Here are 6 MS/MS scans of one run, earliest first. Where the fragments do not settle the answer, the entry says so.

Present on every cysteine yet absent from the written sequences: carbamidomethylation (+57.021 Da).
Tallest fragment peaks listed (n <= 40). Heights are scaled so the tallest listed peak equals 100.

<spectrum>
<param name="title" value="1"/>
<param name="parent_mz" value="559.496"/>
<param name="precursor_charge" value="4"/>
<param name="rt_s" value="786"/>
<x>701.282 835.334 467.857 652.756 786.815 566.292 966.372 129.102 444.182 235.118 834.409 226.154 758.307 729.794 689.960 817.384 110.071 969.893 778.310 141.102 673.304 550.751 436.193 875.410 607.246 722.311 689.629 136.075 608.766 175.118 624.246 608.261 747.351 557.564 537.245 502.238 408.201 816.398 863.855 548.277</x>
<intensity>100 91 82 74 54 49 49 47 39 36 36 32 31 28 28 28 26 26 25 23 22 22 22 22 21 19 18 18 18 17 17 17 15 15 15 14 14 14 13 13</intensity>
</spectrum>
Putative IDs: {"APKPDGPGGGPGGSHMGGNYGD[-18.0106]DR": 0.45, "APKPDGPGGGPGGSHMGGNYGDD[-18.0106]R": 0.40}
Taxon: Homo sapiens
Peaks accounted for, assuming the first:
110.071  H immonium
136.075  Y immonium
141.102  a(2)
175.118  y(1)
226.154  int PK
436.193  int PGGSH
444.182  y(4)
467.857  y(14)+++
548.277  b(6)-H2O
566.292  b(6)
607.246  y(5)
624.246  y(12)++
652.756  y(13)++
689.629  y(22)+++
689.960  y(22)+++ iso1
701.282  y(14)++
729.794  y(15)++
758.307  y(16)++
778.310  y(7)
786.815  y(17)++
816.398  b(10)-H2O
817.384  b(10)-NH3
834.409  b(10)
835.334  y(8)
863.855  y(19)++
966.372  y(9)
969.893  y(21)++

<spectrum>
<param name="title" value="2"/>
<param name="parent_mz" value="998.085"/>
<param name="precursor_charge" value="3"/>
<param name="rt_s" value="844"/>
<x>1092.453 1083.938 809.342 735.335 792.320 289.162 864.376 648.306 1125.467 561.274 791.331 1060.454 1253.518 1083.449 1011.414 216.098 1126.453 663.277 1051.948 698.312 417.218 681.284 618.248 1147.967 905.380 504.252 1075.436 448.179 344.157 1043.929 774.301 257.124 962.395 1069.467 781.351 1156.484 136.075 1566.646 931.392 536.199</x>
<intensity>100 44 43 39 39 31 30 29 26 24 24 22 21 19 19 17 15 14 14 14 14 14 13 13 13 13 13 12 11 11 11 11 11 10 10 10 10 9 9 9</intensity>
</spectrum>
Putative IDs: {"QSSYSQQPYNN[+0.9840]QGQQQNM[+15.9949]ESSGSQGGR": 0.45, "QSSYSQQPYN[+0.9840]NQGQQQNM[+15.9949]ESSGSQGGR": 0.30, "QSSYSQQPYNNQ[+0.9840]GQQQNM[+15.9949]ESSGSQGGR": 0.15}
Taxon: Homo sapiens
Peaks accounted for, assuming the first:
136.075  Y immonium
216.098  b(2)
257.124  int QQ
289.162  y(3)
344.157  int SQQ
417.218  y(4)
448.179  b(4)-H2O
504.252  y(5)
536.199  b(5)-NH3
561.274  y(6)
618.248  int PYNN[+0.9840]Q
648.306  y(7)
663.277  b(6)-H2O
681.284  b(6)
735.335  y(8)
781.351  a(7)
791.331  b(7)-H2O
792.320  b(7)-NH3
809.342  b(7)
864.376  y(9)
905.380  y(17)++
962.395  y(18)++
1011.414  y(10)
1043.929  y(19)++
1060.454  y(20)-CH4SO++
1069.467  b(9)
1083.449  y(20)-H2O++
1083.938  y(20)-NH3++
1092.453  y(20)++
1125.467  y(11)
1147.967  y(21)-NH3++
1156.484  y(21)++
1253.518  y(12)
1566.646  y(15)

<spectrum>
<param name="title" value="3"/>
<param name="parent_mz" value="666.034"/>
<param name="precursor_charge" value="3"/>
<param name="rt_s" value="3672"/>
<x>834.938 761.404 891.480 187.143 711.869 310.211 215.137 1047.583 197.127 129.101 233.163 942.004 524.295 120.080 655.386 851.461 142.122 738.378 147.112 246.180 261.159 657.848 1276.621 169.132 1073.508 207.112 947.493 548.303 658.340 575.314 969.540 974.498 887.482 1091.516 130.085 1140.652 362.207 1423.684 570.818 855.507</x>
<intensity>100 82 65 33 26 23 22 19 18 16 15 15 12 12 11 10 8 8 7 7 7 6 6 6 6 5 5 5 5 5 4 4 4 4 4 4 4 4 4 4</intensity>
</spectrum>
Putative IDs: {"LTLFVN[-17.0265]GQPRPLESSQVK": 0.50, "LTLFVNGQ[-17.0265]PRPLESSQVK": 0.20, "other": 0.30}
Peaks accounted for, assuming the first:
120.080  F immonium
129.101  y(1)-H2O
130.085  y(1)-NH3
147.112  y(1)
187.143  a(2)
197.127  b(2)-H2O
215.137  b(2)
233.163  int LF-CO
246.180  y(2)
261.159  int LF
310.211  b(3)-H2O
362.207  int TLF
548.303  y(5)
570.818  y(10)++
711.869  y(13)++
761.404  y(14)++
834.938  y(15)++
887.482  y(8)
891.480  y(16)++
942.004  y(17)++

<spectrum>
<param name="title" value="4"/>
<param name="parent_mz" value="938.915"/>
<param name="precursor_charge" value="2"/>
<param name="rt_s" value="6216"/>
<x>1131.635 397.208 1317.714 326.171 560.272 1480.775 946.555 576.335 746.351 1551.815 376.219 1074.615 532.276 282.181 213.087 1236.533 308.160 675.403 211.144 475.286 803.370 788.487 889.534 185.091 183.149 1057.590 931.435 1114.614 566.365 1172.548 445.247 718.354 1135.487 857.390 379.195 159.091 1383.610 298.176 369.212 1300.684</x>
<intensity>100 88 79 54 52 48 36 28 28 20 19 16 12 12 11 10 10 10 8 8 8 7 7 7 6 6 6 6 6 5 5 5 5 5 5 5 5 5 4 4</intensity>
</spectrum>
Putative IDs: {"TSGFTFTDYYM[+15.9949]SWVR": 0.70, "TSGFTFTDYYMSW[+15.9949]VR": 0.05, "other": 0.25}
Peaks accounted for, assuming the first:
159.091  W immonium
857.390  y(6)
1135.487  y(8)
1236.533  y(9)
1383.610  y(10)

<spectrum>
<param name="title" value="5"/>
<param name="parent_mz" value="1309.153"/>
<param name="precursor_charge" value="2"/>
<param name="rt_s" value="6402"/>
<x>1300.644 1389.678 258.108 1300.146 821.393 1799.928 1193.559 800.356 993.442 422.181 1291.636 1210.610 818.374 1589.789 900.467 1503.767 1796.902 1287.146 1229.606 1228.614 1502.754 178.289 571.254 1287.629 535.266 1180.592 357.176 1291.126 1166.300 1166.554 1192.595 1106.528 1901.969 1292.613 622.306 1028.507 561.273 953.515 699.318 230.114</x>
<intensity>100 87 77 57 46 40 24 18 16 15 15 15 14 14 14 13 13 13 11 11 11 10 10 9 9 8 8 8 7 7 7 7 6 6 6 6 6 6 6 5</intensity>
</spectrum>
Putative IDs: {"[+43.0058]-DVVMTQTPLSLPVSLGDQASISCR": 0.50, "other": 0.50}
Peaks accounted for:
230.114  a(2)
258.108  b(2)
357.176  b(3)
422.181  y(3)
535.266  y(4)
571.254  b(5)-H2O
699.318  b(6)-H2O
800.356  b(7)-H2O
818.374  b(7)
821.393  y(7)
900.467  y(17)++
993.442  y(9)
1028.507  b(9)
1106.528  y(10)
1180.592  y(22)++
1193.559  y(11)
1210.610  b(11)-H2O
1228.614  b(11)
1292.613  y(12)
1300.146  parent-H2O++
1300.644  parent-NH3++
1389.678  y(13)
1502.754  y(14)
1503.767  y(14) iso1
1589.789  y(15)
1796.902  b(17)
1799.928  y(17)

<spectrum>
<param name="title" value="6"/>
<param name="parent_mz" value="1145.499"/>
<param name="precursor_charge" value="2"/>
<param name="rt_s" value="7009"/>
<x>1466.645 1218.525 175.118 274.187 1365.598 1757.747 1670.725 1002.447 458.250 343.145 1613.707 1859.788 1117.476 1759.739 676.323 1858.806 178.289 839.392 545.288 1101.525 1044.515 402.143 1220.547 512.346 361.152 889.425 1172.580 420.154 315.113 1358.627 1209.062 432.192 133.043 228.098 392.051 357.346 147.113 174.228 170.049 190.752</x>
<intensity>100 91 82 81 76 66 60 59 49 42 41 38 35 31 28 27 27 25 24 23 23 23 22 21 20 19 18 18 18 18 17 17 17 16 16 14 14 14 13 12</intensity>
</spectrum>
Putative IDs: {"LSCATSGFTFTDYYMS[-18.0106]W[+15.9949]VR": 0.60, "LSCATSGFTFTDYYM[+15.9949]S[-18.0106]WVR": 0.25}
Peaks accounted for, assuming the first:
133.043  C(cam) immonium
175.118  y(1)
274.187  y(2)
343.145  b(3)-H2O
361.152  b(3)
420.154  int SCAT
432.192  b(4)
458.250  y(3)-H2O
545.288  y(4)
676.323  y(5)
839.392  y(6)
1002.447  y(7)
1117.476  y(8)
1218.525  y(9)
1365.598  y(10)
1466.645  y(11)
1613.707  y(12)
1670.725  y(13)
1757.747  y(14)
1858.806  y(15)

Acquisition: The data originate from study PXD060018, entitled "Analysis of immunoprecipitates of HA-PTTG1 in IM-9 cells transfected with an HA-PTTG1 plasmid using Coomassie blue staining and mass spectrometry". The analysed material came from Homo sapiens. Sample conditions: strain: IM-9; material: cells; genotype: overexpression of HA-PTTG1; treatment: anti-HA immunoprecipitation (bait HA-PTTG1); extract: anti-HA agarose immunoprecipitate, SDS-PAGE gel bands. enzyme=trypsin. Note that the data were acquired on LTQ Orbitrap with HCD fragmentation.